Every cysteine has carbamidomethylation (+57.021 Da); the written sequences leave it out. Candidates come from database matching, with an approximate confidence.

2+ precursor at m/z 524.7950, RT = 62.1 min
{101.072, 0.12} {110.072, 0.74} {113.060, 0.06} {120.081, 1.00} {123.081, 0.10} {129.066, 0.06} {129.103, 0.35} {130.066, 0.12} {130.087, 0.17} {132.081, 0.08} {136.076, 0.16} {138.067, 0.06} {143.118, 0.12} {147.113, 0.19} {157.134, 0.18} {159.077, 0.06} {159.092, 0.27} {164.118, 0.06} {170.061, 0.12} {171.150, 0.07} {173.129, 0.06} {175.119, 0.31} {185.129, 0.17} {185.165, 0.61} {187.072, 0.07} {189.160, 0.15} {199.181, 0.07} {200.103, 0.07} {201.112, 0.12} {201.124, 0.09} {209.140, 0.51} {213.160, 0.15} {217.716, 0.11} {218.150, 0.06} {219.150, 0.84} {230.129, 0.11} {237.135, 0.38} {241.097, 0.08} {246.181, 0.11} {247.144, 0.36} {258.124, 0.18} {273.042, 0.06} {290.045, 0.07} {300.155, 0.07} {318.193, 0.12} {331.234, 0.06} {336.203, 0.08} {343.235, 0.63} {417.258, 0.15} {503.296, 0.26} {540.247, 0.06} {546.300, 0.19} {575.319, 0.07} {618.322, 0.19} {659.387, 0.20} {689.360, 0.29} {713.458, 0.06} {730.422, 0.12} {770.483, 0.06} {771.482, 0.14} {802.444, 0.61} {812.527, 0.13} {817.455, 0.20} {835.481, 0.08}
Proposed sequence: FVLADQSLR
Certainty: 0.99
Elemental formula: C47H77N13O14
Theoretical neutral mass: 1047.5713 Da
Bond coverage: 5 of 8
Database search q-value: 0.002
From protein: Myosin phosphatase Rho-interacting protein (MPRIP, Q6WCQ1)
Protein's organism: Homo sapiens
Precursor neutral mass: 1047.575 Da
Peptide ends: one end was not made by the enzyme
Residues the ladder does not order: F1-V2, Q6-L8
Annotation: 101.07 = immonium Q; 120.08 = immonium F; 175.12 = y1; 219.15 = a2; 247.14 = b2; 300.16 = internal LAD; 503.30 = y4; 618.32 = y5; 689.36 = y6; 802.44 = y7

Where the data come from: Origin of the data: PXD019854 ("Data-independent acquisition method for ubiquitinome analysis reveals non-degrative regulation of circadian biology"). This one is from Homo sapiens. Sample conditions: strain: U2OS; material: cells; treatment: MG132 (proteasome inhibitor); dose: 10 µM; time: 4 h; medium: DMEM with 10% fetal bovine serum; extract: diGly (K-ε-GG) antibody enrichment; fraction: pool P2. Peptides were produced with trypsin as the protease. The spectra come from Q Exactive, and fragmentation was by HCD.